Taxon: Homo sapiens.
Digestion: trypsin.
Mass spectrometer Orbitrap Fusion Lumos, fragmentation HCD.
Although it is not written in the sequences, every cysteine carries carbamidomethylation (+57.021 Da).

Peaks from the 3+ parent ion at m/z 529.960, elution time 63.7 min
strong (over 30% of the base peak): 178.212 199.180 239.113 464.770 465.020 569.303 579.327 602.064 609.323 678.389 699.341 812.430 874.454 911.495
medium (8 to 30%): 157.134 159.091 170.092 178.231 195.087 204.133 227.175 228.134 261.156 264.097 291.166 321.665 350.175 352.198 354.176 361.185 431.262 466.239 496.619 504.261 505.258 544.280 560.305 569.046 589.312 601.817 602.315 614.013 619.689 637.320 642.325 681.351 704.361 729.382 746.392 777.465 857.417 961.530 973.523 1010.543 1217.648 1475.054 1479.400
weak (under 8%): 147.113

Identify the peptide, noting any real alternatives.
ILSGPFVQK(+114.04)WNGK (0.98)

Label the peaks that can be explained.
199.18: a2
609.32: y9 2+
874.45: y6
504.26: y4
746.39: y5
973.52: y7
681.35: y11 2+
857.42: y6-NH3
204.13: y2
1217.65: y9
227.18: b2
159.09: Imm-W
147.11: y1

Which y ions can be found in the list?
y1, y2, y4, y5, y6, y7, y9 and y11.

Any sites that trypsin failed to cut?
Zero missed sites.